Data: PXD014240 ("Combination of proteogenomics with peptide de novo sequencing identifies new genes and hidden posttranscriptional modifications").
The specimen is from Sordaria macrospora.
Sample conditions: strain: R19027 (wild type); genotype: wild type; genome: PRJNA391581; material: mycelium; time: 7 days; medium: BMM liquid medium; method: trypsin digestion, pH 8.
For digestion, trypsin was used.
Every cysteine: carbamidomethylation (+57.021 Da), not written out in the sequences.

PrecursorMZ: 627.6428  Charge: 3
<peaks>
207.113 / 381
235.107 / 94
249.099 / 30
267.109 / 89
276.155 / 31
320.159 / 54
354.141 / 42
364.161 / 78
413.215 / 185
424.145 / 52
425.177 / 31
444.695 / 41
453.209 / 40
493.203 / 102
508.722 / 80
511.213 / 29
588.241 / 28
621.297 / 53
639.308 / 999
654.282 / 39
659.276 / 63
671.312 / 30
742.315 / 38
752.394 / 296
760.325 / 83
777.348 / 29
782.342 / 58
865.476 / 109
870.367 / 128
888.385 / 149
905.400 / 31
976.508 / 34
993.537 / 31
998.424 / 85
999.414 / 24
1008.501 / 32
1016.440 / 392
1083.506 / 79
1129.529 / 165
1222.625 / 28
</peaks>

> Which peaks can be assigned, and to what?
[(276.155, "y2 +EK"), (413.215, "y3 +H"), (207.113, "y3(2+)"), (639.308, "y5 +PE"), (320.159, "y5(2+)"), (752.394, "y6 +L"), (865.476, "y7 +L"), (993.537, "y8 +Q"), (235.107, "b2 +SF"), (588.241, "b5 +SEH"), (659.276, "b6 +A"), (760.325, "b7 +T"), (888.385, "b8 +Q"), (444.695, "b8(2+)"), (1016.440, "b9 +Q"), (508.722, "b9(2+)"), (1129.529, "b10 +L"), (621.297, "y5-18"), (976.508, "y8-17"), (742.315, "b7-18"), (870.367, "b8-18"), (998.424, "b9-18"), (999.414, "b9-17"), (249.099, "int EH-18"), (267.109, "int EH"), (354.141, "int SEH"), (364.161, "int PEH"), (425.177, "int SEHA"), (493.203, "int PEHE")]

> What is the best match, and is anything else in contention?
SFSEHATQQLLPEHEK, confident, 99%

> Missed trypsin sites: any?
It has none.

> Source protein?
SKI2 protein (SMACR_06856, A0A8S8ZM36), residues 831 to 846.